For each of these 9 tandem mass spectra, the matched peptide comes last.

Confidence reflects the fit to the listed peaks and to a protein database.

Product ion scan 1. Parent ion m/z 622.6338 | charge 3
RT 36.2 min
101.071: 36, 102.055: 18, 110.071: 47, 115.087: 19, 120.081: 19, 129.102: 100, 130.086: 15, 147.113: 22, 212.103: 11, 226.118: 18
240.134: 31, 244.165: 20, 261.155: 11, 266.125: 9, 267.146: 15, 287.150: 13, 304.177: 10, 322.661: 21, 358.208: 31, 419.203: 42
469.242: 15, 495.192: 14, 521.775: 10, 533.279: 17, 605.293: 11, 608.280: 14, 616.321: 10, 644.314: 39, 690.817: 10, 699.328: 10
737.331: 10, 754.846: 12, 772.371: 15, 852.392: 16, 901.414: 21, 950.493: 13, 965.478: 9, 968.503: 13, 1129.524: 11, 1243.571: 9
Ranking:
#1 FRDPQQELDNHQPNK	99%
Matched intensity: 77%
Species: Drosophila melanogaster
Marked peaks: 147.113 is y1; 261.155 is y2; 358.208 is y3; 852.392 is y7; 965.478 is y8; 304.177 is b2; 419.203 is b3; 644.314 is b5; 322.661 is b5^2; 772.371 is b6; 901.414 is b7; 1129.524 is b9; 1243.571 is b10; 690.817 is b11^2; 754.846 is b12^2; 129.102 is y1-H2O; 130.086 is y1-NH3; 469.242 is y4-NH3; 287.150 is b2-NH3; 616.321 is a5; 212.103 is internal PN; 226.118 is internal PQ; 266.125 is internal HQ; 495.192 is internal DNHQ; 101.071 is Imm-Q; 102.055 is Imm-E; 110.071 is Imm-H; 120.081 is Imm-F

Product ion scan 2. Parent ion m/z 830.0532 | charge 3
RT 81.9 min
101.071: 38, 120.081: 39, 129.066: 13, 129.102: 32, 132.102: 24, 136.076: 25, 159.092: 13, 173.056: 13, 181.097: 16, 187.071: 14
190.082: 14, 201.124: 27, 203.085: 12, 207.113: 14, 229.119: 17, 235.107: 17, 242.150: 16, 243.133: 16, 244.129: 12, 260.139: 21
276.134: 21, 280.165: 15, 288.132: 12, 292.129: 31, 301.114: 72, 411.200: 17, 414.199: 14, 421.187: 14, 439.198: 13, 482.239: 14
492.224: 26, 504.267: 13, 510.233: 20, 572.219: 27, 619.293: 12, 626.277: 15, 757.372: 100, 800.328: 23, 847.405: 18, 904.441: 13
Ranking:
#1 DGQLPTEEDIDLSDIDLDKDEL	90%
Matched intensity: 28%
Species: Drosophila melanogaster
Marked peaks: 132.102 is y1; 504.267 is y4; 619.293 is y5; 847.405 is y7; 173.056 is b2; 301.114 is b3; 414.199 is b4; 243.133 is y2-H2O; 572.219 is internal PTEED; 101.071 is Imm-Q

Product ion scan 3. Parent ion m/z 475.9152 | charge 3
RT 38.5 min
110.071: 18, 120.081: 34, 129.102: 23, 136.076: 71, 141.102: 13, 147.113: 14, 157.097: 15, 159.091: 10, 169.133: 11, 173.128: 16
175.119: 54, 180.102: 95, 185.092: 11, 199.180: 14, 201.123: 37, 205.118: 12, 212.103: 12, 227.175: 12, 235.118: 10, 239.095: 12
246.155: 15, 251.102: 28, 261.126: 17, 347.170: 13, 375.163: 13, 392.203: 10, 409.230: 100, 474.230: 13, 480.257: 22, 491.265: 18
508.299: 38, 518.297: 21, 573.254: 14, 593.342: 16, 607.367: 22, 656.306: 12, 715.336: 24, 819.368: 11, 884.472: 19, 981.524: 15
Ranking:
#1 IM[+15.9949]PSPGGYVVPHR	99%
Matched intensity: 52%
Marked peaks: 175.119 is y1; 409.230 is y3; 205.118 is y3^2; 508.299 is y4; 607.367 is y5; 884.472 is y8; 981.524 is y9; 491.265 is y9^2; 261.126 is b2; 656.306 is b7; 819.368 is b8; 392.203 is y3-NH3; 157.097 is internal PS-CO; 185.092 is internal PS; 212.103 is internal PGG; 235.118 is internal PH; 375.163 is internal PGGY; 474.230 is internal PGGYV; 110.071 is Imm-H; 136.076 is Imm-Y

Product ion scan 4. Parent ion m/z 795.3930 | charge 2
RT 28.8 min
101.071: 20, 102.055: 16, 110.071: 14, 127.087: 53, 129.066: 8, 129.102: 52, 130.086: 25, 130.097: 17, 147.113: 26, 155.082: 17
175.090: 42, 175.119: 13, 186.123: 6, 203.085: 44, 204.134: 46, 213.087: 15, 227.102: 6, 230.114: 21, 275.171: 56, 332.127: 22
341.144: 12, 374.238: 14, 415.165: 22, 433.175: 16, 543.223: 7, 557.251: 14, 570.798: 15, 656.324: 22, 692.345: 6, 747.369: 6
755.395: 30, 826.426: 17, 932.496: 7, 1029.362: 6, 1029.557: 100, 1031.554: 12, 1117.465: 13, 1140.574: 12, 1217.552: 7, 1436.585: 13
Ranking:
#1 AMETQPSKEDVVAGK	99%
Matched intensity: 70%
Species: Drosophila melanogaster
Marked peaks: 147.113 is y1; 204.134 is y2; 275.171 is y3; 374.238 is y4; 932.496 is y9; 1029.557 is y10; 203.085 is b2; 332.127 is b3; 433.175 is b4; 129.102 is y1-H2O; 130.086 is y1-NH3; 186.123 is y2-H2O; 1140.574 is y11-NH3; 570.798 is y11-NH3^2; 415.165 is b4-H2O; 543.223 is b5-H2O; 175.090 is a2; 129.066 is internal AG; 230.114 is internal TQ; 557.251 is internal PSKED; 656.324 is internal PSKEDV; 101.071 is Imm-Q; 102.055 is Imm-E

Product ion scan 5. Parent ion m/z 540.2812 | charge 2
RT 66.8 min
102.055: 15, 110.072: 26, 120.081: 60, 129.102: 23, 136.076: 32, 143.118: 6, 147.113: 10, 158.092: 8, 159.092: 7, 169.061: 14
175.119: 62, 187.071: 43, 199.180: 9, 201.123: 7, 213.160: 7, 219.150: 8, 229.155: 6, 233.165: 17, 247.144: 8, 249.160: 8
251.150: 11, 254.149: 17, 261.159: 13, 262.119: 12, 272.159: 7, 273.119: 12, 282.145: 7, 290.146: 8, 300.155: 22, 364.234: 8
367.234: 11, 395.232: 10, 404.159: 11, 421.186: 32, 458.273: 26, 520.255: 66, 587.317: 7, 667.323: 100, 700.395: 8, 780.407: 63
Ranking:
#1 EGILFVMDR	99%
Matched intensity: 71%
Species: Drosophila melanogaster
Marked peaks: 175.119 is y1; 290.146 is y2; 421.186 is y3; 520.255 is y4; 667.323 is y5; 780.407 is y6; 187.071 is b2; 300.155 is b3; 158.092 is y1-NH3; 273.119 is y2-NH3; 404.159 is y3-NH3; 169.061 is b2-H2O; 282.145 is b3-H2O; 395.232 is b4-H2O; 102.055 is a1; 272.159 is a3; 219.150 is internal FV-CO; 233.165 is internal LF-CO; 247.144 is internal FV; 261.159 is internal LF; 120.081 is Imm-F

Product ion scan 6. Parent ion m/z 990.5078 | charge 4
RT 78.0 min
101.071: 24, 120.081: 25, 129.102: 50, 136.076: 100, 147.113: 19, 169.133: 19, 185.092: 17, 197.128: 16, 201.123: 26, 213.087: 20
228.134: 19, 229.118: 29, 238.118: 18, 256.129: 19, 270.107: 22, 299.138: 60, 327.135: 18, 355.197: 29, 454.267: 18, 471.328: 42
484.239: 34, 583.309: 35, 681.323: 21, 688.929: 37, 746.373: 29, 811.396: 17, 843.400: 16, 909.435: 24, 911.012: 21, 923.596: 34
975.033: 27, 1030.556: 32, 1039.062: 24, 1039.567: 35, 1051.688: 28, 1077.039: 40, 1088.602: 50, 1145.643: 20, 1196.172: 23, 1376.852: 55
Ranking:
#1 YYPSAVEVYGPDVETIVQEEDAQPLDKPLIEPVKK	90%
Matched intensity: 84%
Marked peaks: 147.113 is y1; 471.328 is y4; 923.596 is y8; 1051.688 is y9; 1376.852 is y12; 688.929 is y12^2; 975.033 is y17^2; 1039.062 is y18^2; 1088.602 is y19^2; 327.135 is b2; 681.323 is b6; 909.435 is b8; 129.102 is y1-H2O; 1030.556 is y18-NH3^2; 299.138 is a2; 169.133 is internal PV-CO; 185.092 is internal PS; 197.128 is internal PV; 201.123 is internal VE-CO; 213.087 is internal PD; 228.134 is internal VQ; 229.118 is internal VE; 238.118 is internal PSA-H2O; 256.129 is internal PSA; 270.107 is internal GPD; 355.197 is internal PSAV; 454.267 is internal PLDK; 484.239 is internal PSAVE; 583.309 is internal PSAVEV; 101.071 is Imm-Q; 136.076 is Imm-Y; 1039.567 is y18^2 M+1

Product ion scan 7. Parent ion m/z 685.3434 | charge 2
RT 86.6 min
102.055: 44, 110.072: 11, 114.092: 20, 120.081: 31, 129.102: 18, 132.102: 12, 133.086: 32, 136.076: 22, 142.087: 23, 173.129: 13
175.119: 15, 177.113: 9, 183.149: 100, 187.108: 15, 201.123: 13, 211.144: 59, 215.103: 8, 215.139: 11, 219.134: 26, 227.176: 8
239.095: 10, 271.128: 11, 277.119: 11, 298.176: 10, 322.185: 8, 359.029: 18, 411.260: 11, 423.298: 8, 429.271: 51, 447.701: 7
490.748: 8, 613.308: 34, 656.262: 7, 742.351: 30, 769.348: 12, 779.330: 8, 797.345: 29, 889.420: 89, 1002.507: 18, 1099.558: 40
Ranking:
#1 [+42.0106]-VEPIFEYQFR	99%
Matched intensity: 42%
Species: Drosophila melanogaster
Marked peaks: 175.119 is y1; 322.185 is y2; 613.308 is y4; 742.351 is y5; 889.420 is y6; 1002.507 is y7; 1099.558 is y8; 142.087 is b1; 271.128 is b2; 114.092 is a1; 102.055 is Imm-E; 120.081 is Imm-F; 136.076 is Imm-Y

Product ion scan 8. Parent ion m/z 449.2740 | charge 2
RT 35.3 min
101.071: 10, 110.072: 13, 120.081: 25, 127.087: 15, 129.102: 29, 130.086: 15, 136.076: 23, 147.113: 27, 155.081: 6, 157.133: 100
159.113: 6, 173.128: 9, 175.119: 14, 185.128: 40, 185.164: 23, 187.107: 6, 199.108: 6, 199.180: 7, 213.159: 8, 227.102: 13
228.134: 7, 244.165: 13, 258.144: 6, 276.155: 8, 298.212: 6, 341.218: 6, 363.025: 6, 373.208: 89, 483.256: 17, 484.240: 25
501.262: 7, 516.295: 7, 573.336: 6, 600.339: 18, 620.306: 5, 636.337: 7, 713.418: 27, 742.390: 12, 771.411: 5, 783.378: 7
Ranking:
#1 ALLVQPEK	99%
Matched intensity: 72%
Species: Drosophila melanogaster
Marked peaks: 147.113 is y1; 276.155 is y2; 373.208 is y3; 501.262 is y4; 600.339 is y5; 713.418 is y6; 185.128 is b2; 298.212 is b3; 129.102 is y1-H2O; 130.086 is y1-NH3; 258.144 is y2-H2O; 483.256 is y4-H2O; 484.240 is y4-NH3; 157.133 is a2; 185.164 is internal LV-CO; 199.108 is internal PE-CO; 213.159 is internal LV; 227.102 is internal PE; 228.134 is internal VQ; 341.218 is internal LVQ; 101.071 is Imm-Q

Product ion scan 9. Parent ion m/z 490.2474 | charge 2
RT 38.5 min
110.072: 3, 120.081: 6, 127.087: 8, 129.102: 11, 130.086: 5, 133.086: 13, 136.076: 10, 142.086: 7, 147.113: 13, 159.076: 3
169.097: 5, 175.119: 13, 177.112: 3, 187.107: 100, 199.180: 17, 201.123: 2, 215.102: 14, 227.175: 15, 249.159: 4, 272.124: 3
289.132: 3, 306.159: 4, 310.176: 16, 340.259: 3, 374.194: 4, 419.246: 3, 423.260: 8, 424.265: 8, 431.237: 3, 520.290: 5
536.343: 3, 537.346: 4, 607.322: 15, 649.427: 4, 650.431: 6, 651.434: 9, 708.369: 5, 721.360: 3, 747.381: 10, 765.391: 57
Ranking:
#1 DVGTSTLMR	99%
Matched intensity: 56%
Marked peaks: 175.119 is y1; 306.159 is y2; 419.246 is y3; 520.290 is y4; 607.322 is y5; 708.369 is y6; 765.391 is y7; 215.102 is b2; 272.124 is b3; 289.132 is y2-NH3; 747.381 is y7-H2O; 374.194 is y7-H2O^2; 187.107 is a2; 159.076 is internal GT

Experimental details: Sampled organism(s): Drosophila melanogaster. Enzymatic digestion was performed using trypsin. MS2 spectra: HCD, acquired on Q Exactive.